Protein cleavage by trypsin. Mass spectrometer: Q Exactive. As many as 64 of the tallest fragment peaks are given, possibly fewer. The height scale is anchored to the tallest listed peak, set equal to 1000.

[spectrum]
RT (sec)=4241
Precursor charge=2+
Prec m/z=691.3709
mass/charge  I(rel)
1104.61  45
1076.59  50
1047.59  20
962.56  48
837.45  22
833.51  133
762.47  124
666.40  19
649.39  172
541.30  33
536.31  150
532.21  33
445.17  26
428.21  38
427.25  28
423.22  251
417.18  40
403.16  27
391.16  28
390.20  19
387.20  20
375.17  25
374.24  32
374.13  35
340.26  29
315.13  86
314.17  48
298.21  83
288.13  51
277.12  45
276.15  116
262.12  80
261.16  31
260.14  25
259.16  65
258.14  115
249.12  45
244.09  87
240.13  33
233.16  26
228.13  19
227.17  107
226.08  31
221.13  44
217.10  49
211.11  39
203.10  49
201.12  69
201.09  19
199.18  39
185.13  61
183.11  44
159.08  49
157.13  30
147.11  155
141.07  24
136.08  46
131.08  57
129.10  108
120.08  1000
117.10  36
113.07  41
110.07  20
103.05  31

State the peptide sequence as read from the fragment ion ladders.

The uncharged mass of the precursor at m/z 691.3709 (2+) is 1380.727 Da.

y series, C-terminal residue first, counted from water plus a proton (19.018):
y1 147.11: +128.09 = K
y2 276.15: +129.04 = E
y3 423.22: +147.07 = F
y4 536.31: +113.09 = L/I
y5 649.39: +113.08 = L/I
y6 762.47: +113.08 = L/I
y7 833.51: +71.04 = A
y8 962.56: +129.05 = E
y9 1076.59: +114.03 = N
Gap between the last y ion and the whole peptide (MH+): 305.14 = a gap of unknown composition

Partial sequence: {305.14}NEALLLFEK. L = Leu or Ile.

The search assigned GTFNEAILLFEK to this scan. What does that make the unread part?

Gap 305.14 -> GTF (305.138)
Its calculated mass is 1380.729 Da, and the precursor gives 1380.727.

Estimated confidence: 99%
Labelled peaks:
120.08: F immonium
129.10: y1-H2O
131.08: a2
141.07: b2-H2O
147.11: y1
157.13: int AI-CO
159.08: b2
185.13: int AI
199.18: int IL-CO
201.09: int EA
221.13: int TF-CO
226.08: int NE-H2O
227.17: int IL
233.16: int LF-CO
244.09: int NE
249.12: int TF
258.14: y2-H2O
261.16: int LF
262.12: int FN
276.15: y2
277.12: int FE
288.13: b3-H2O
298.21: int AIL
314.17: int EAI
315.13: int NEA
340.26: int ILL
390.20: int LFE
391.16: int FNE
403.16: b4-NH3
423.22: y3
427.25: int EAIL
428.21: int NEAI
532.21: b5-NH3
536.31: y4
649.39: y5
762.47: y6
833.51: y7
962.56: y8
1076.59: y9
Another precursor seems to contribute: EVGDSIAAILGPLGNPTHIAK, charge 3, m/z 691.72; its peaks: y6 666.40, y8 837.45, y10 1047.59, y11 1104.61